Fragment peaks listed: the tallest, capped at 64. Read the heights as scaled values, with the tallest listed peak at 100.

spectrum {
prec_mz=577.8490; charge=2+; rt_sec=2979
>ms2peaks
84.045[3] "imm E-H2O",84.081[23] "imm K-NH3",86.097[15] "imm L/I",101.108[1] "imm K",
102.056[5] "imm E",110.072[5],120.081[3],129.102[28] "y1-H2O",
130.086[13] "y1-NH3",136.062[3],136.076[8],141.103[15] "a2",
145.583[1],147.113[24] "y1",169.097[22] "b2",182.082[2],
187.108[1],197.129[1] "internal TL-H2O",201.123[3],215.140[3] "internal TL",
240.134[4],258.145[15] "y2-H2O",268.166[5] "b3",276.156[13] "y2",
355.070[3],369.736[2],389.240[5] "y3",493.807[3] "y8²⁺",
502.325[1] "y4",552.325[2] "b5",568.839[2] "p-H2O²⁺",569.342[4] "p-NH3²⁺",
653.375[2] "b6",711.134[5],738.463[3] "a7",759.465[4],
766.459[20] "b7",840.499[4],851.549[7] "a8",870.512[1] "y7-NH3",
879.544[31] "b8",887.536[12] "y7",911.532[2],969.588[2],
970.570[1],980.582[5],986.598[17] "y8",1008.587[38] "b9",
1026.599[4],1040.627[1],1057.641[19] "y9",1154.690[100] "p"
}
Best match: PAVQRTLLEK [99%]
Modifications: none
Formula: C51H91N15O15
Monoisotopic mass: 1153.6819 Da
Precursor error: +1.3 ppm
Share of listed intensity explained: 88%
Taxon: Homo sapiens
Precursor neutral mass: 1153.683 Da

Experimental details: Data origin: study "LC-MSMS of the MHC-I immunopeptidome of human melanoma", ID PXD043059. Sample: Homo sapiens. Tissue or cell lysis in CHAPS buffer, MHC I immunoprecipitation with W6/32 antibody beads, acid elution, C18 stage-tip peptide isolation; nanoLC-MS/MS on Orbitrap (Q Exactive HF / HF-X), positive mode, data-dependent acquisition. Recorded for this sample: extract: MHC class I immunoprecipitated peptides. No protease was added before measurement.